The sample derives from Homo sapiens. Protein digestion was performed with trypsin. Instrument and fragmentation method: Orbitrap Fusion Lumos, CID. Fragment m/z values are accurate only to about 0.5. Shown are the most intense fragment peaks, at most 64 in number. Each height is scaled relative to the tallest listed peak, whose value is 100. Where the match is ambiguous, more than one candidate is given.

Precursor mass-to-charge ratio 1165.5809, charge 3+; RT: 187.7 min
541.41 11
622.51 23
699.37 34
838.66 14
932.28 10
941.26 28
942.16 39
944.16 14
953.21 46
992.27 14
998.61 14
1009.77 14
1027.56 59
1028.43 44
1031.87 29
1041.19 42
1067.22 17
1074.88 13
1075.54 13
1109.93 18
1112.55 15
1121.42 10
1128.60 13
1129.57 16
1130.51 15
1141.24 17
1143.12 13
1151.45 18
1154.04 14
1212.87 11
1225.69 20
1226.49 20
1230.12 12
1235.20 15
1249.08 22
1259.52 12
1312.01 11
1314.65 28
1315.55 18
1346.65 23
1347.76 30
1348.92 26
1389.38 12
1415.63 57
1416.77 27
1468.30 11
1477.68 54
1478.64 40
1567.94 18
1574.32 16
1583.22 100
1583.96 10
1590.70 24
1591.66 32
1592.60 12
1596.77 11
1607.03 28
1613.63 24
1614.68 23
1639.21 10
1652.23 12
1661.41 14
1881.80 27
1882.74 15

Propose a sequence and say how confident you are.
[TMT6plex]-TPIGTPAMNMATPTPGHIMSMTPEQLQAWR
Est. probability: 0.99
Runners-up: none in contention

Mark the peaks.
541.41 is b3; 699.37 is b5; 944.16 is b17-H2O 2+; 953.21 is b17 2+; 992.27 is y17 2+; 998.61 is b8; 1009.77 is b18 2+; 1027.56 is y8; 1028.43 is y8 isotope; 1074.88 is b19 2+; 1112.55 is b9; 1128.60 is y9; 1225.69 is b22-H2O 2+ or b10-H2O; 1249.08 is y22 2+; 1259.52 is y10; 1314.65 is b11; 1315.55 is b11 isotope; 1346.65 is y11; 1347.76 is b24 2+; 1415.63 is b12; 1416.77 is b12 isotope; 1468.30 is b26 2+; 1477.68 is y12; 1478.64 is y12 isotope; 1567.94 is b28 2+; 1583.22 is y29 2+; 1590.70 is y13; 1596.77 is b14-NH3; 1613.63 is b14; 1614.68 is b14 isotope; 1652.23 is b29-NH3 2+ or b29-H2O 2+; 1881.80 is y16; 1882.74 is y16 isotope

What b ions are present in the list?
b3, b5, b8, b9, b11, b12, b14, b17, b18, b19, b24, b26 and b28.

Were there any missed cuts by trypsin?
Missed sites: 0.

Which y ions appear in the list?
y8, y9, y10, y11, y12, y13, y16, y17, y22 and y29.